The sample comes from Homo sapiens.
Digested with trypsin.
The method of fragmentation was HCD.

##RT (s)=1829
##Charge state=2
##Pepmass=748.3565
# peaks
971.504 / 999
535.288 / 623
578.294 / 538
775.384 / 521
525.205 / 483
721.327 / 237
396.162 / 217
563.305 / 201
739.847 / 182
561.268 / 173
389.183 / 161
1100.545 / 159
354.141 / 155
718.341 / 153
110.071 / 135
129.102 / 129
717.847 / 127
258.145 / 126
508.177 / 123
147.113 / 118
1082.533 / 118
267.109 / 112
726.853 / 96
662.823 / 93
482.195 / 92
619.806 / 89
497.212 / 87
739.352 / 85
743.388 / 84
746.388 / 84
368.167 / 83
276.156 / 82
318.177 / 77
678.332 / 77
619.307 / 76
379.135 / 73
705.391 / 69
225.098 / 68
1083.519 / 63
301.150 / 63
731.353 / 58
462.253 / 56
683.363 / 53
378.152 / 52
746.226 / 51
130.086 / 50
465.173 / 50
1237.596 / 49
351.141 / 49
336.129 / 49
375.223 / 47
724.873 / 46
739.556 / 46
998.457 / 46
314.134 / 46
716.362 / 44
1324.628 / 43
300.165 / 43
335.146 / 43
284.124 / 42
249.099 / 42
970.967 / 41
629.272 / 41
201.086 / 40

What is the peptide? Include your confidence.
{"[Carbamyl]-QSHEPVPDTSVEK": "near certain"}

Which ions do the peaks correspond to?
{"y9": 971.504, "y7": 775.384, "b4": 525.205, "b6": 721.327, "b3": 396.162, "y5": 563.305, "precursor-NH3²⁺": 739.847, "y10": 1100.545, "int. SHE": 354.141, "imm. H": 110.071, "y1-H2O": 129.102, "y2-H2O": 258.145, "b4-NH3": 508.177, "y1": 147.113, "y10-H2O": 1082.533, "int. HE": 267.109, "y12²⁺": 662.823, "y11²⁺ 13C": 619.806, "a4": 497.212, "precursor-H2O²⁺": 739.352, "a3": 368.167, "y2": 276.156, "y6": 678.332, "y11²⁺": 619.307, "b3-NH3": 379.135, "int. SH": 225.098, "y10-NH3": 1083.519, "y4": 462.253, "b3-H2O": 378.152, "y1-NH3": 130.086, "y11": 1237.596, "int. SHE-H2O": 336.129, "y3": 375.223, "int. PDT": 314.134, "y12": 1324.628, "int. HE-H2O": 249.099}

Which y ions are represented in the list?
y1, y2, y3, y4, y5, y6, y7, y9, y10, y11 and y12.

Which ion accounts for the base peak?
At m/z 971.504 the ion is y9, which denotes the last 9 residues (PVPDTSVEK), charge 1+.

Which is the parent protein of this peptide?
YEATS domain-containing protein 2 (YEATS2, Q9ULM3), residues 371 to 383.